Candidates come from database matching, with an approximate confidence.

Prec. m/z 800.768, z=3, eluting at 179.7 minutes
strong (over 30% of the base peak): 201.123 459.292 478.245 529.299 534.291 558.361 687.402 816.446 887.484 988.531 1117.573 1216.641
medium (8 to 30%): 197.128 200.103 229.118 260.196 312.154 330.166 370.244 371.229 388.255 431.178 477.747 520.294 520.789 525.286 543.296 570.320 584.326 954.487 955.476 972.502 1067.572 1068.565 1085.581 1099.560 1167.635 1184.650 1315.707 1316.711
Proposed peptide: QKKEELESIVVETAEEVAQLK 99%
Elemental formula: C104H178N26O38; Bonds covered: 12 of 20; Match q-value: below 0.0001; Observed mass: 2399.282 Da; Residues the ladder does not order: Q1-S8, L20-K21
Explained peaks: 1216.64 y11, 988.53 y9, 1117.57 y10, 459.29 y4, 887.48 y8, 816.45 y7, 201.12 internal-SI, 558.36 y5, 534.29 b9-H2O(2+), 687.40 y6, 478.25 b8-NH3(2+), 371.23 y3-NH3, 972.50 b8, 1085.58 b9, 543.30 b9(2+), 1068.57 b9-NH3, 1067.57 b9-H2O, 388.26 y3, 1167.64 b10-NH3, 200.10 internal-AQ, 1184.65 b10, 955.48 b8-NH3, 370.24 y3-H2O, 1316.71 y12+i, 260.20 y2, 229.12 internal-VE, 1099.56 y10-H2O, 1315.71 y12, 312.15 internal-LES-H2O, 431.18 internal-ETAE, 477.75 b8-H2O(2+), 330.17 internal-LES, 954.49 b8-H2O

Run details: Organism: Chlorobaculum tepidum TLS. Recorded for this sample: material: whole cell lysate; time: 20 hours post incubation. Proteolytic enzyme: trypsin. Note that fragmentation was by HCD.